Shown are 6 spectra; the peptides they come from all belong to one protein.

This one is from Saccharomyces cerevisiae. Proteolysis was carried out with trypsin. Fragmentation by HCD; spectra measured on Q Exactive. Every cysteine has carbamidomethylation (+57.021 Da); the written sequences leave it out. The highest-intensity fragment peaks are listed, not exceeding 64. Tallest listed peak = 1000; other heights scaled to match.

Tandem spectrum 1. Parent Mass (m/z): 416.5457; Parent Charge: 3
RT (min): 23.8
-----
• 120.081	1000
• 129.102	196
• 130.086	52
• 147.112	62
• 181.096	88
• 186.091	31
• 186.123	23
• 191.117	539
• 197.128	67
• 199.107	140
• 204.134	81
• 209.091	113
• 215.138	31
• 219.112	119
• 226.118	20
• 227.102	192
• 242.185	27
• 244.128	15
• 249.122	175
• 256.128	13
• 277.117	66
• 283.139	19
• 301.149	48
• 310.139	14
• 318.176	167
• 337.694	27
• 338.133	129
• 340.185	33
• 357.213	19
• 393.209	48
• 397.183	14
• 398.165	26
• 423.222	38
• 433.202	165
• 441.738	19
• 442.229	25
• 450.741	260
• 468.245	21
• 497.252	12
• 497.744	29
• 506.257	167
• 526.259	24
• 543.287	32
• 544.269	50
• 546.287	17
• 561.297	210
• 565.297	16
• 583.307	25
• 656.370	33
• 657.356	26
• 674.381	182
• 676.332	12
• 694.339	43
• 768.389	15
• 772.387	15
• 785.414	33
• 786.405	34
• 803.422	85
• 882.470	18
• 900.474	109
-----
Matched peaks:
imm(F) 120.081
y1-H2O+ 129.102
y1-NH3+ 130.086
y1+ 147.112
y2-H2O+ 186.123
a2+ 191.117
int EP-CO 199.107
y2+ 204.134
int EP-H2O 209.091
b2+ 219.112
int EP 227.102
int IK 242.185
int KD 244.128
int FE-CO 249.122
int FE 277.117
y3-NH3+ 301.149
y3+ 318.176
y6++ 337.694
int PEI 340.185
int IKD 357.213
y7-H2O++ 393.209
y4+ 433.202
y8-H2O++ 441.738
y8-NH3++ 442.229
y8++ 450.741
y9-H2O++ 506.257
y5-H2O+ 543.287
y5-NH3+ 544.269
y5+ 561.297
int PEIKD 583.307
y6-H2O+ 656.370
y6-NH3+ 657.356
y6+ 674.381
y7-H2O+ 785.414
y7+ 803.422
y8-H2O+ 882.470
y8+ 900.474
Interpretation: AFEPEIKDNGK 99%

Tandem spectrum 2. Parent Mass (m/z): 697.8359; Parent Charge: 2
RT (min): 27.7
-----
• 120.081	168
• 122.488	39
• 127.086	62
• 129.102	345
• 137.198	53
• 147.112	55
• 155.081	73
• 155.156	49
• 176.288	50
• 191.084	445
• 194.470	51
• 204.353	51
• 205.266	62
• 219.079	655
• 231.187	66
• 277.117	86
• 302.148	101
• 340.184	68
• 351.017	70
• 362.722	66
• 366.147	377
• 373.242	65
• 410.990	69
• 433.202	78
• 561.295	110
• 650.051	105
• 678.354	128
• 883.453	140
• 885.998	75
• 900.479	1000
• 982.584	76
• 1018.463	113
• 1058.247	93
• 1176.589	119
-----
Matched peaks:
imm(F) 120.081
y1-H2O+ 129.102
y1+ 147.112
b2-CH4SO+ 155.081
a2+ 191.084
b2+ 219.079
int FE 277.117
b3-CH4SO+ 302.148
int PEI 340.184
b3+ 366.147
y4+ 433.202
y5+ 561.295
y8-NH3+ 883.453
y8+ 900.479
y10+ 1176.589
Interpretation: M[Oxidation]AFEPEIKDNGK 99%

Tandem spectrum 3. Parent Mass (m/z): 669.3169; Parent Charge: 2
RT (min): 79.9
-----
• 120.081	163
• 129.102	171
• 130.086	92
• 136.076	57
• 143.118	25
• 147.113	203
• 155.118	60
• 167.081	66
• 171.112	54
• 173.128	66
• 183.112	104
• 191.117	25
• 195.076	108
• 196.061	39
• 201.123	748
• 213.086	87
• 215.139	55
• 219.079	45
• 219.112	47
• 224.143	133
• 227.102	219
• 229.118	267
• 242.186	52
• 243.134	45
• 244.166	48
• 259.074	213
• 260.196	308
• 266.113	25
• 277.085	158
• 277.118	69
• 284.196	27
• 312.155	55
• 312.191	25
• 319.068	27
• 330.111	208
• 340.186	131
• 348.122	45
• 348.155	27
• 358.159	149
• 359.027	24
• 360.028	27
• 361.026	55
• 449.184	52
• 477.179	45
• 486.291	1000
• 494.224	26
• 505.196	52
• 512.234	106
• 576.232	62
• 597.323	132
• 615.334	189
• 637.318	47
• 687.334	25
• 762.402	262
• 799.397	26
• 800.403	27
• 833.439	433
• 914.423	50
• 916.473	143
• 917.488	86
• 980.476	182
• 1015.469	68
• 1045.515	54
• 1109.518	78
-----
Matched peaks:
imm(F) 120.081
y1-H2O+ 129.102
y1-NH3+ 130.086
y1+ 147.113
int AF-CO 191.117
a2+ 201.123
int LE-CO 215.139
int M[Oxidation]A 219.079
int AF 219.112
int EP 227.102
b2+ 229.118
y2-H2O+ 242.186
int LE 243.134
int EM[Oxidation]-H2O 259.074
y2+ 260.196
int EM[Oxidation] 277.085
int FE 277.118
int EM[Oxidation]A-H2O 330.111
int PEI 340.186
int EM[Oxidation]A 348.122
int AFE 348.155
b3+ 358.159
y4+ 486.291
b4+ 505.196
b5-CH4SO+ 512.234
b5+ 576.232
y5-H2O+ 597.323
y5+ 615.334
p-CH4SO++ 637.318
y6+ 762.402
y7+ 833.439
y8-CH4SO+ 916.473
y8+ 980.476
y9-CH4SO+ 1045.515
y9+ 1109.518
Interpretation: N[Deamidated]LEM[Oxidation]AFEPEIK 99%

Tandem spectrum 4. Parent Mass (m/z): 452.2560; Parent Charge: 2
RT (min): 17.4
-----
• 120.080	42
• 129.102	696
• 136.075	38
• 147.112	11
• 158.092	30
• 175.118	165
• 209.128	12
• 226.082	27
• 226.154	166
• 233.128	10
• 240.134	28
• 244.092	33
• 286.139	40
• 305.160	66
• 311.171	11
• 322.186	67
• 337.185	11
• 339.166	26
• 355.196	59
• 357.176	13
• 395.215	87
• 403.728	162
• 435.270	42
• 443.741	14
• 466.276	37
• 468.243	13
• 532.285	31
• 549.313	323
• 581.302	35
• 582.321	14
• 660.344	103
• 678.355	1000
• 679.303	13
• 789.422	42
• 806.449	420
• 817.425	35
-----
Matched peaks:
imm(F) 120.080
y1-NH3+ 158.092
y1+ 175.118
b2-NH3+ 209.128
int EN-H2O 226.082
b2+ 226.154
int EN 244.092
y2-NH3+ 305.160
y2+ 322.186
b3-H2O+ 337.185
int ENL-H2O 339.166
b3+ 355.196
int ENL 357.176
y6-NH3++ 395.215
y6++ 403.728
y3+ 435.270
p-NH3++ 443.741
y4-NH3+ 532.285
y4+ 549.313
b5+ 582.321
y5-H2O+ 660.344
y5+ 678.355
y6-NH3+ 789.422
y6+ 806.449
Interpretation: PKENLFR 99%

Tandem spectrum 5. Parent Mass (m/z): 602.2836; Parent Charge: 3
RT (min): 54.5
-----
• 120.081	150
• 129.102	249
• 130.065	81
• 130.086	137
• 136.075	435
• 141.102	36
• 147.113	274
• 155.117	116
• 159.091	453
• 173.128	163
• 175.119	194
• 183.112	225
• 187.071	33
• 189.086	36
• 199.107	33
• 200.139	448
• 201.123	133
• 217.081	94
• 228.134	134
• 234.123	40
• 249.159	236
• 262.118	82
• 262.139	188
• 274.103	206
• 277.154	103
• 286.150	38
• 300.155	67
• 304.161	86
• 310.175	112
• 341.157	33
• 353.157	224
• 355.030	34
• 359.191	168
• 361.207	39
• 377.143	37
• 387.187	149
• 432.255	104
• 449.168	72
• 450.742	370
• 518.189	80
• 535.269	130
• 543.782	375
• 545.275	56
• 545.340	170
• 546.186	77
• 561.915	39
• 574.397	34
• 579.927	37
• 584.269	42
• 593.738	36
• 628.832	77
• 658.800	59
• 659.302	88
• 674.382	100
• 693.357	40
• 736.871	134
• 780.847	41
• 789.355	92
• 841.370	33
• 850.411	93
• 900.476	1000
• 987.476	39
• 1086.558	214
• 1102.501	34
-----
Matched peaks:
imm(F) 120.081
y1-H2O+ 129.102
y1-NH3+ 130.086
y1+ 147.113
a2+ 200.139
b2+ 228.134
y2+ 262.139
y3+ 361.207
y12++ 658.800
y12++ 13C 659.302
y14-NH3++ 780.847
y14++ 789.355
y8+ 850.411
y9+ 987.476
y10+ 1102.501
Interpretation: NLNFDVDHSDSSLVDK 99%

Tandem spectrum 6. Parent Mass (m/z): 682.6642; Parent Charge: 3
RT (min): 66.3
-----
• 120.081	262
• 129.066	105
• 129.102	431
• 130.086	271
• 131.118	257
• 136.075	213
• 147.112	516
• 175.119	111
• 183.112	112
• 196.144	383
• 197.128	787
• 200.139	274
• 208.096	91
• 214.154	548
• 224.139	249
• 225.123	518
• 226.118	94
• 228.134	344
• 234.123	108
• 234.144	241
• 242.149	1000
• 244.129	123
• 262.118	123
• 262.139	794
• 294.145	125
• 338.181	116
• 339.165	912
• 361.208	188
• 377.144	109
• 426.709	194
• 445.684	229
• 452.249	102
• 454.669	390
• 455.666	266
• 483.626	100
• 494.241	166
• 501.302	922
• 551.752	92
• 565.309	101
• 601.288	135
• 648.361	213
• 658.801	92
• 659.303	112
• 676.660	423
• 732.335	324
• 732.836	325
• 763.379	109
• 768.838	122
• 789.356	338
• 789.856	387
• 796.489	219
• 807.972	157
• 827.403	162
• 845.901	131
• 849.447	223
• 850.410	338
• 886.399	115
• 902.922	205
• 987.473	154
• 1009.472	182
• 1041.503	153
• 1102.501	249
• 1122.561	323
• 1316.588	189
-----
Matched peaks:
imm(F) 120.081
y1-H2O+ 129.102
y1-NH3+ 130.086
y1+ 147.112
int LN-CO 200.139
a2+ 214.154
b2-H2O+ 224.139
b2-NH3+ 225.123
int LN 228.134
int NF-CO 234.123
b2+ 242.149
y2-H2O+ 244.129
int NF 262.118
y2+ 262.139
b3-H2O+ 338.181
b3-NH3+ 339.165
y3+ 361.208
int NFD 377.144
b4-NH3+ 452.249
y9++ 494.241
y10++ 551.752
b5-H2O+ 565.309
y11++ 601.288
y6+ 648.361
y12++ 658.801
y12++ 13C 659.303
p-H2O+++ 676.660
y13++ 732.335
y13++ 13C 732.836
y7+ 763.379
y14++ 789.356
y14++ 13C 789.856
b7-H2O+ 827.403
y15++ 845.901
y8+ 850.410
y16++ 902.922
y9+ 987.473
b9-H2O+ 1041.503
y10+ 1102.501
y12+ 1316.588
Interpretation: QLNLNFDVDHSDSSLVDK 99%

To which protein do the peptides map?
Dolichyl-diphosphooligosaccharide--protein glycosyltransferase subunit SWP1 (SWP1, Q02795).

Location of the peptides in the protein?
NLEMAFEPEIK (91-101), MAFEPEIKDNGK (94-105), AFEPEIKDNGK (95-105), PKENLFR (146-152), QLNLNFDVDHSDSSLVDK (156-173), NLNFDVDHSDSSLVDK (158-173).

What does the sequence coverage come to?
14% of the protein: 40 of 286 residues.